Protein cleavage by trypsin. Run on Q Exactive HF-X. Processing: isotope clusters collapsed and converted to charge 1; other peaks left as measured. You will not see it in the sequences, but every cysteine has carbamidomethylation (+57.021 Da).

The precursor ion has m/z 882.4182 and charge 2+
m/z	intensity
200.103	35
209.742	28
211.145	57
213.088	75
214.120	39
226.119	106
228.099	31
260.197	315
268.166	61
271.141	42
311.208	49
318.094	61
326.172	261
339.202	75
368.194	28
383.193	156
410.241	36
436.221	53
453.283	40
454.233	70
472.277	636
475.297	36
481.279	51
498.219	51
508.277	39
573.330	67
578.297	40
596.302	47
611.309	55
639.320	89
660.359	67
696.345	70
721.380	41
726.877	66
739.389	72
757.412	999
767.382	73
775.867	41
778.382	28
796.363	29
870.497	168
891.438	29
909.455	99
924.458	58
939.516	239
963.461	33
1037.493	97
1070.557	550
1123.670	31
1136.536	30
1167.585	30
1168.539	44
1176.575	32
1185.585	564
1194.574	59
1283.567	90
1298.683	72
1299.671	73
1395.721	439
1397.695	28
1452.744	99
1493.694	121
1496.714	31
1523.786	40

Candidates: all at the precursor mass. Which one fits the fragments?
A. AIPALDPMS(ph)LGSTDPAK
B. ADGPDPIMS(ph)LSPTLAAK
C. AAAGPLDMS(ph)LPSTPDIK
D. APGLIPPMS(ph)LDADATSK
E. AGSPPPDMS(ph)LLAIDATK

Selected: C, AAAGPLDMS(ph)LPSTPDIK. b and y ions that find a matching peak: 0 for A, 0 for B, 16 for C, 2 for D and 0 for E.

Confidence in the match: 0.99
Peak annotations: int AAG 200.103 | int PL 211.145 | int PD 213.088 | b3 214.120 | int AGP 226.119 | y2 260.197 | int GPL 268.166 | b4 271.141 | int PLD 326.172 | int AGPL 339.202 | b5 368.194 | int GPLD 383.193 | a6 453.283 | y4 472.277 | b6 481.279 | int PSTPD 498.219 | y5 573.330 | b7-H2O 578.297 | b7 596.302 | int PSTPDI 611.309 | y6 660.359 | y14-H3PO4++ 726.877 | y7 757.412 | y14++ 775.867 | b9-H3PO4 796.363 | y8 870.497 | b10-H3PO4 909.455 | y9-H3PO4 939.516 | y9 1037.493 | y10-H3PO4 1070.557 | y10 1168.539 | y11-H3PO4 1185.585 | b13-H3PO4 1194.574 | y11 1283.567 | y12-H3PO4 1298.683 | y13-H3PO4 1395.721 | y14-H3PO4 1452.744 | y13 1493.694 | y15-H3PO4 1523.786